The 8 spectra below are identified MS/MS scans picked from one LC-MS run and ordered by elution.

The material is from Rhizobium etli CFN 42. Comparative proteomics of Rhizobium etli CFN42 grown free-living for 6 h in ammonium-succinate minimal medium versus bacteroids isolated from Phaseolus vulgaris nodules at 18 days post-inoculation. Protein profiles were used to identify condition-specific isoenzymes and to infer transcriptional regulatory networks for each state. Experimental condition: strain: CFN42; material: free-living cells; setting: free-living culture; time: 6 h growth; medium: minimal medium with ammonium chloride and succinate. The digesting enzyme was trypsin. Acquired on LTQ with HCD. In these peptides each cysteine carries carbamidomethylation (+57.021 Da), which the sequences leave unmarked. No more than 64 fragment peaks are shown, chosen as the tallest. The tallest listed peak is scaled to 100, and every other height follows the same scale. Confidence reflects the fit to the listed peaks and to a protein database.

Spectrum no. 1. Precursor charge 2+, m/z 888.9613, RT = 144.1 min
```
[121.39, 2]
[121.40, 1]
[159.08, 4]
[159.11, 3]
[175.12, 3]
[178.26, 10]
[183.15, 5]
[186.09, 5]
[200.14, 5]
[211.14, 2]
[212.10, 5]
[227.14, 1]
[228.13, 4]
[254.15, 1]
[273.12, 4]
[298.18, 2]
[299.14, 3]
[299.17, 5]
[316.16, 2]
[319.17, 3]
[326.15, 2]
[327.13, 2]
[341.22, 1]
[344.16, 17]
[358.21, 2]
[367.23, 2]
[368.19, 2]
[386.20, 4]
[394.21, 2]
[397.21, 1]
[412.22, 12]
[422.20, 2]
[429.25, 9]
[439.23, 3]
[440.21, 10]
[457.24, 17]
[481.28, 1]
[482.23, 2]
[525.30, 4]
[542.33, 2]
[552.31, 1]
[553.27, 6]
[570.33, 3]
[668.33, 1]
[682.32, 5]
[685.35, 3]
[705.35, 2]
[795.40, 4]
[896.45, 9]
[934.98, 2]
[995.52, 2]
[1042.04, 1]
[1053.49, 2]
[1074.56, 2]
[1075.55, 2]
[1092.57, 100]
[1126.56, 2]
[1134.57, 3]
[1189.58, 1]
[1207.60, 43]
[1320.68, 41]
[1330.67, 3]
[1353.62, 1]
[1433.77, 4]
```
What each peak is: 159.08 [b2] | 175.12 [y1] | 186.09 [internal AN] | 200.14 [internal NI-CO] | 212.10 [b3-H2O] | 228.13 [internal NI] | 273.12 [internal SAN] | 298.18 [internal PVT] | 299.17 [internal ANI] | 316.16 [a4] | 319.17 [y3] | 326.15 [b4-H2O] | 327.13 [b4-NH3] | 341.22 [internal NIL] | 344.16 [b4] | 386.20 [internal SANI] | 429.25 [a5] | 439.23 [b5-H2O] | 440.21 [b5-NH3] | 457.24 [b5] | 542.33 [a6] | 552.31 [b6-H2O] | 570.33 [b6] | 668.33 [b7-NH3] | 682.32 [y6] | 685.35 [b7] | 795.40 [y7] | 896.45 [y8] | 995.52 [y9] | 1074.56 [y10-H2O] | 1075.55 [y10-NH3] | 1092.57 [y10] | 1189.58 [y11-H2O] | 1207.60 [y11] | 1320.68 [y12] | 1433.77 [y13]
Plausible peptides:
1. ASANILDPVTIEAYGSR - 0.99

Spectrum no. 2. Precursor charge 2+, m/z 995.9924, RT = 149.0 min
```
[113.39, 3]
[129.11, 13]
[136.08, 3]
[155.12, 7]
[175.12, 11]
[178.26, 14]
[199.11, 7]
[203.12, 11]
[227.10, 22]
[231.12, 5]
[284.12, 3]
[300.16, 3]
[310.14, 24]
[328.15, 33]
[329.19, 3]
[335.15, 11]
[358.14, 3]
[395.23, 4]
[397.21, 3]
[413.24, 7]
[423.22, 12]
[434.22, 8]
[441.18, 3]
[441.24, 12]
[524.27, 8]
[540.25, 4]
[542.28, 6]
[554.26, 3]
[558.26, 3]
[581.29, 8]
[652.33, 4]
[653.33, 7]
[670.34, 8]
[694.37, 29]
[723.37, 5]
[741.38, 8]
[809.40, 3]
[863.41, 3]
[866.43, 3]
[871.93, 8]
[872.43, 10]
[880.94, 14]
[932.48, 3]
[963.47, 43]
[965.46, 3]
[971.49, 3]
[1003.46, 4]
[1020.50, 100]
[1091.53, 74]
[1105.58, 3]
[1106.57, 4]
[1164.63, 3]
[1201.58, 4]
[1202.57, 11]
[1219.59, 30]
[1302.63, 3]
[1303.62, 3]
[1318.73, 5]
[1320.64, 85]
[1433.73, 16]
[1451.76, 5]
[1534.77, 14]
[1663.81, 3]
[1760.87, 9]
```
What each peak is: 175.12 [y1] | 199.11 [internal PE-CO] | 203.12 [a2] | 227.10 [internal PE] | 231.12 [b2] | 310.14 [internal PET-H2O] | 328.15 [internal PET] | 335.15 [y2] | 358.14 [internal MPE] | 434.22 [y3] | 441.24 [internal PETI] | 540.25 [b5-H2O] | 542.28 [internal PETIT] | 558.26 [b5] | 581.29 [y4] | 653.33 [b6-H2O] | 670.34 [internal PETITQ] | 694.37 [y5] | 809.40 [y6] | 866.43 [y7] | 871.93 [y16-H2O++] | 872.43 [y16-NH3++] | 880.94 [y16++] | 963.47 [y8] | 971.49 [b9] | 1003.46 [y9-NH3] | 1020.50 [y9] | 1091.53 [y10] | 1201.58 [y11-H2O] | 1202.57 [y11-NH3] | 1219.59 [y11] | 1302.63 [y12-H2O] | 1303.62 [y12-NH3] | 1320.64 [y12] | 1433.73 [y13] | 1534.77 [y14] | 1663.81 [y15] | 1760.87 [y16]
Plausible peptides:
1. VMPETITQAGPGDLFVCR - 0.99

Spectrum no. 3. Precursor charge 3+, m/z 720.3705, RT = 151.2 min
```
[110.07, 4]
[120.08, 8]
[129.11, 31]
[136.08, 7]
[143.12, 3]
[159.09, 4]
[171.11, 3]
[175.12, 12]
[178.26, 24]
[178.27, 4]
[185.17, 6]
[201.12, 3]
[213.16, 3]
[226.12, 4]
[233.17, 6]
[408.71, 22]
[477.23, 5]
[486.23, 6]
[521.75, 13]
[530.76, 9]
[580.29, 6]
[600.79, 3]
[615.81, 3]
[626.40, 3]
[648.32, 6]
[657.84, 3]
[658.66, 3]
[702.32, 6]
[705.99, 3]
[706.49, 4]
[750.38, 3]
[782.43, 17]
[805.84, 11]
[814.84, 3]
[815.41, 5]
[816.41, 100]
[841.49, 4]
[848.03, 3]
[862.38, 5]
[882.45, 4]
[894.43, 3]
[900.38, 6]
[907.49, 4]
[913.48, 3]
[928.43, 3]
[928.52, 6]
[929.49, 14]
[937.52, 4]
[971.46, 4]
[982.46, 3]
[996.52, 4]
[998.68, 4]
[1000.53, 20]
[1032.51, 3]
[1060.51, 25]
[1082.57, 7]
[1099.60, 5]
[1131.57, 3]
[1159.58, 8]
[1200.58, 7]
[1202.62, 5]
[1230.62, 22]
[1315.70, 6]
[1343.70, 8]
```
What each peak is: 143.12 [internal AV-CO] | 159.09 [imm(W)] | 171.11 [internal AV] | 175.12 [y1] | 201.12 [internal IS] | 408.71 [y7++] | 486.23 [b8-H2O++] | 521.75 [b9-H2O++] | 530.76 [b9++] | 580.29 [b10++] | 615.81 [b11++] | 648.32 [y5] | 702.32 [b5] | 815.41 [b6] | 816.41 [y7] | 929.49 [y8] | 971.46 [b8-H2O] | 1000.53 [y9] | 1032.51 [a9] | 1060.51 [b9] | 1082.57 [y10-NH3] | 1099.60 [y10] | 1159.58 [b10] | 1202.62 [a11] | 1230.62 [b11] | 1315.70 [a12] | 1343.70 [b12]
Plausible peptides:
1. MRPWMISSAVALPACELAR - 0.90

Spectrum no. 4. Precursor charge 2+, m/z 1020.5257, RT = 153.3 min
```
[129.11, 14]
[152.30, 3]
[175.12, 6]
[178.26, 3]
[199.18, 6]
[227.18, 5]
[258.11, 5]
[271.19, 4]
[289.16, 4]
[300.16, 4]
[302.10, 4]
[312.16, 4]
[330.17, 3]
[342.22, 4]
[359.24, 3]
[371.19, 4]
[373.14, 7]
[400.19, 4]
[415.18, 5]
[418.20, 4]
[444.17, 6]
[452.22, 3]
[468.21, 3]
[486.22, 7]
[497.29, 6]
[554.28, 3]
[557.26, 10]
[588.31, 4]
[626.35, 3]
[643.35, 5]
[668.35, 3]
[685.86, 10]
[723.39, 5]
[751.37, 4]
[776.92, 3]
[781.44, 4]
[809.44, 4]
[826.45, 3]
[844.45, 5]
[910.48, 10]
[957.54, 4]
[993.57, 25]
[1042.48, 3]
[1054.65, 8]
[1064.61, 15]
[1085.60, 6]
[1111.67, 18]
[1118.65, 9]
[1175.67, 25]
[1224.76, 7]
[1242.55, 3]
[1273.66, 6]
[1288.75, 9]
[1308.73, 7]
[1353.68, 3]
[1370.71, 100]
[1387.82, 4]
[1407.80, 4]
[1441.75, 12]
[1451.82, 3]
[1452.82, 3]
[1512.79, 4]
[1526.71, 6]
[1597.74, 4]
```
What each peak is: 175.12 [y1] | 199.18 [a2] | 227.18 [b2] | 258.11 [internal DAA] | 300.16 [internal LAD] | 302.10 [internal ADD] | 359.24 [y3] | 373.14 [internal ADDA] | 415.18 [internal LADD] | 486.22 [internal NELE] | 685.86 [y12++] | 826.45 [y7-H2O] | 844.45 [y7] | 957.54 [y8] | 1085.60 [y9] | 1273.66 [y11] | 1353.68 [y12-NH3] | 1370.71 [y12] | 1441.75 [y13] | 1512.79 [y14]
Plausible peptides:
1. ILADDAAPGMQINELELAR - 0.99

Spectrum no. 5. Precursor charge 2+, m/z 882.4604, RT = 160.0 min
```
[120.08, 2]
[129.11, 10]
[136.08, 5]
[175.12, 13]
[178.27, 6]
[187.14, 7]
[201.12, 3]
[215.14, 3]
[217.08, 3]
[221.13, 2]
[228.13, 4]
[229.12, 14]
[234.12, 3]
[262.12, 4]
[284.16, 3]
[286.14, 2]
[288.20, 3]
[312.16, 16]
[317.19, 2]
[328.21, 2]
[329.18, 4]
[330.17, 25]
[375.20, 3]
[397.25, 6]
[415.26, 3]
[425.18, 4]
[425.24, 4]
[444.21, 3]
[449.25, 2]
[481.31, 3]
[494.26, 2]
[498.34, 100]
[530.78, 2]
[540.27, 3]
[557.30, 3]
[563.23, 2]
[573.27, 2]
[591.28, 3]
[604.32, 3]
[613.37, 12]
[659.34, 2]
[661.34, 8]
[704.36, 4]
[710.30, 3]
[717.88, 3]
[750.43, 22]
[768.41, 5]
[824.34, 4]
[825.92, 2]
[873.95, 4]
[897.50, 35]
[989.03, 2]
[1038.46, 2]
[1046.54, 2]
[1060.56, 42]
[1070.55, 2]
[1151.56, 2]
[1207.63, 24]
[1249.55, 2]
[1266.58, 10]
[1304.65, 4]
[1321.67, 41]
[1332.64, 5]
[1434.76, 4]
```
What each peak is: 120.08 [imm(F)] | 136.08 [imm(Y)] | 175.12 [y1] | 187.14 [internal TI-CO] | 201.12 [a2] | 215.14 [internal TI] | 217.08 [internal DT] | 228.13 [internal IN] | 229.12 [b2] | 234.12 [internal NF-CO] | 262.12 [internal NF] | 288.20 [y2] | 312.16 [b3-H2O] | 329.18 [internal TIN] | 330.17 [b3] | 375.20 [internal INF] | 425.18 [internal NFY] | 425.24 [b4-H2O] | 444.21 [internal DTIN] | 449.25 [y7++] | 481.31 [y4-NH3] | 498.34 [y4] | 530.78 [y8++] | 540.27 [b5-NH3] | 557.30 [b5] | 563.23 [internal YFHD] | 604.32 [y9++] | 613.37 [y5] | 661.34 [y10++] | 704.36 [b6] | 717.88 [y11++] | 750.43 [y6] | 768.41 [y12++] | 825.92 [y13++] | 873.95 [p-NH3++] | 897.50 [y7] | 1060.56 [y8] | 1151.56 [b9] | 1207.63 [y9] | 1249.55 [b10-NH3] | 1266.58 [b10] | 1304.65 [y10-NH3] | 1321.67 [y10] | 1434.76 [y11]
Plausible peptides:
1. LDTINFYFHDPLLR - 0.99

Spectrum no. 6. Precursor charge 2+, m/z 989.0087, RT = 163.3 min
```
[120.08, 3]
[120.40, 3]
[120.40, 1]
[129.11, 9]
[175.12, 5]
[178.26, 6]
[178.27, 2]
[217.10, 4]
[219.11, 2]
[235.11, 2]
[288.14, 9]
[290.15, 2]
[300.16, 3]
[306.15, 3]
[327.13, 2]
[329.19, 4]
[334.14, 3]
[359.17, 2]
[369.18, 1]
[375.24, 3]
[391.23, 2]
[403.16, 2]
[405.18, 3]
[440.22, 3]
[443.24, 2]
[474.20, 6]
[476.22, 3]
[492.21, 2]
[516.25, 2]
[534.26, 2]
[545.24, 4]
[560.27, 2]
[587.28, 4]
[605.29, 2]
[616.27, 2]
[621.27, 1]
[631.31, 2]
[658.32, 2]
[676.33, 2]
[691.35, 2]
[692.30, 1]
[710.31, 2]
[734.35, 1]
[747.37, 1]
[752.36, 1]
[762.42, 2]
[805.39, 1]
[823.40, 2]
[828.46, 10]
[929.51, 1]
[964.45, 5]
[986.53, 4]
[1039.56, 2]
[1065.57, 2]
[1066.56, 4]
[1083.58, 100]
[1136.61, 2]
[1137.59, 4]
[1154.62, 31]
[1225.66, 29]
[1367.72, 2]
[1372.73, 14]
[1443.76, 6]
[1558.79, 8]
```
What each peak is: 120.08 [imm(F)] | 175.12 [y1] | 217.10 [b2-H2O] | 219.11 [internal AF] | 235.11 [b2] | 288.14 [b3-H2O] | 290.15 [internal AFA] | 300.16 [internal AID] | 306.15 [b3] | 334.14 [internal DAF] | 375.24 [y3] | 405.18 [internal DAFA] | 516.25 [b5-H2O] | 534.26 [b5] | 587.28 [b6-H2O] | 605.29 [b6] | 734.35 [b7-H2O] | 752.36 [b7] | 805.39 [b8-H2O] | 823.40 [b8] | 828.46 [y7] | 929.51 [y8] | 986.53 [y9] | 1065.57 [y10-H2O] | 1066.56 [y10-NH3] | 1083.58 [y10] | 1136.61 [y11-H2O] | 1137.59 [y11-NH3] | 1154.62 [y11] | 1225.66 [y12] | 1372.73 [y13] | 1443.76 [y14] | 1558.79 [y15]
Plausible peptides:
1. FSAIDAFAAPGTPLNESLR - 0.99

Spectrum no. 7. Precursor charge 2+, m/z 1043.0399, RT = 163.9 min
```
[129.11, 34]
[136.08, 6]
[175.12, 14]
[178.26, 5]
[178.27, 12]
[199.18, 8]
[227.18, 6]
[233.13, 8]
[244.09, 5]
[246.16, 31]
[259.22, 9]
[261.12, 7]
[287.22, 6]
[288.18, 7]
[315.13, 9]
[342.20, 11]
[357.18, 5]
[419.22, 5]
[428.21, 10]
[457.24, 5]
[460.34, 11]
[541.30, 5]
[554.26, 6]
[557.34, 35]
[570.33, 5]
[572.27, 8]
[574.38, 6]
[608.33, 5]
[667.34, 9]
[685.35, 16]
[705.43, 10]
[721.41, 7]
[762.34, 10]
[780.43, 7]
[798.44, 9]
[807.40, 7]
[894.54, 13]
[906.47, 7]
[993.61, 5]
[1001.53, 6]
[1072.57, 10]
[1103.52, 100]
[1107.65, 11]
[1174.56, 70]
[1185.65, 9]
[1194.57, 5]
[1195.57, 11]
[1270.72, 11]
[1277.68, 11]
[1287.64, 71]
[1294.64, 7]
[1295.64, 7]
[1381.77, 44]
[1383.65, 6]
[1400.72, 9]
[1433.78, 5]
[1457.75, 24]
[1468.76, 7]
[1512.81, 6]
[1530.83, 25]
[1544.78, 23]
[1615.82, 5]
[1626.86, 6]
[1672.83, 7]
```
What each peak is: 175.12 [y1] | 199.18 [a2] | 227.18 [b2] | 244.09 [internal DAG] | 246.16 [y2] | 315.13 [internal DAGA] | 342.20 [b3] | 357.18 [internal LDAG] | 541.30 [b6] | 667.34 [b8-H2O] | 685.35 [b8] | 762.34 [y7] | 780.43 [b9-H2O] | 798.44 [b9] | 1103.52 [y10] | 1174.56 [y11] | 1287.64 [y12] | 1400.72 [y13] | 1457.75 [y14] | 1544.78 [y15] | 1615.82 [y16] | 1672.83 [y17]
Plausible peptides:
1. LLDAGASGIIAPMINSAEDAR - 0.99

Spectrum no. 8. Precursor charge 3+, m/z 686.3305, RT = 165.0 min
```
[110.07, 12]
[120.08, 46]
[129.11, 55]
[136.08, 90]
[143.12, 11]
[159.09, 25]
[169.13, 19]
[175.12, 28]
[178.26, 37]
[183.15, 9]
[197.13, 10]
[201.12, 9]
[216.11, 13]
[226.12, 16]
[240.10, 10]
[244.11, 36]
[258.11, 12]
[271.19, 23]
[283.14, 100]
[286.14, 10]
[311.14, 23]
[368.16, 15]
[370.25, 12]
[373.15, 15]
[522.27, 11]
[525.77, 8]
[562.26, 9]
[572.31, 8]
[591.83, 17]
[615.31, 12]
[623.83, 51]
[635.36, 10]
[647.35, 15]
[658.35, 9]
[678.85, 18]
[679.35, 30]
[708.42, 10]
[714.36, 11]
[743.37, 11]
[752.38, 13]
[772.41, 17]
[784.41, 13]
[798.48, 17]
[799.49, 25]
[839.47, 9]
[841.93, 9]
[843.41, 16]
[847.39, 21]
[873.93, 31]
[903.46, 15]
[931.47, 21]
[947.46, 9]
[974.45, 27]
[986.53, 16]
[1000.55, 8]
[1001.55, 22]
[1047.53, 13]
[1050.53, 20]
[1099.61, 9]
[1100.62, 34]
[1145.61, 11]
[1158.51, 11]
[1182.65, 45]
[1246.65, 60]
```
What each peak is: 110.07 [imm(H)] | 120.08 [imm(F)] | 136.08 [imm(Y)] | 159.09 [imm(W)] | 169.13 [internal PV-CO] | 175.12 [y1] | 197.13 [internal PV] | 201.12 [internal LS] | 216.11 [internal GW-CO] | 226.12 [internal QP] | 240.10 [internal EQ-H2O] | 244.11 [internal GW] | 258.11 [internal EQ] | 283.14 [a2] | 311.14 [b2] | 368.16 [b3] | 373.15 [internal GWE] | 522.27 [y4] | 525.77 [y8++] | 591.83 [y10-CH4SO++] | 615.31 [y10-NH3++] | 623.83 [y10++] | 635.36 [y5] | 678.85 [y11-H2O++] | 679.35 [y11-NH3++] | 708.42 [y6-CH4SO] | 743.37 [y12-H2O++] | 752.38 [y12++] | 772.41 [y6] | 841.93 [y14-CH4SO++] | 873.93 [y14++] | 903.46 [y7] | 947.46 [y15++] | 986.53 [y8-CH4SO] | 1050.53 [y8] | 1182.65 [y10-CH4SO] | 1246.65 [y10]
Plausible peptides:
1. YFGWEQPVFMHLSLM(+15.99)R - 0.99